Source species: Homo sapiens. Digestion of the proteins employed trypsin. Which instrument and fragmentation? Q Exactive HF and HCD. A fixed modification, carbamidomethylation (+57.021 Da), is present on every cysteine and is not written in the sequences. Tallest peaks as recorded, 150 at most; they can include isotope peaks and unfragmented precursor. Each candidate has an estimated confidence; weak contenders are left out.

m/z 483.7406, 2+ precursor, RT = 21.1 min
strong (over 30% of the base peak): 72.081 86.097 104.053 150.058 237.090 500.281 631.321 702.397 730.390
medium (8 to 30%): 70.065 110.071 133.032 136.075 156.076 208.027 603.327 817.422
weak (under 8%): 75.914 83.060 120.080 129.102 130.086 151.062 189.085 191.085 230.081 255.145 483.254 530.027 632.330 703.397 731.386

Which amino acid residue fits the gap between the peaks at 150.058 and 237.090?
Peak-to-peak difference 87.032; matches serine (S), residue mass 87.032.

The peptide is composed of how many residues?
Length: 8 residues.

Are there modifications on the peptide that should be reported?
The answer is no.

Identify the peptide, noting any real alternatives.
RTELMVSM, 98%

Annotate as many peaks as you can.
  150.06 y1
  237.09 y2
  500.28 b4
  631.32 b5
  730.39 b6
  817.42 b7
  603.33 a5
  702.40 a6
  72.08 V immonium
  86.10 L/I immonium
  104.05 M immonium
  151.06 y1 isotope
  632.33 b5 isotope
  703.40 a6 isotope

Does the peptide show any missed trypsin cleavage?
The count is 1, after R1.

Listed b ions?
b4, b5, b6 and b7.

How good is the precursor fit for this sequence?
The error is -0.8 ppm relative to the theoretical m/z of 483.7410.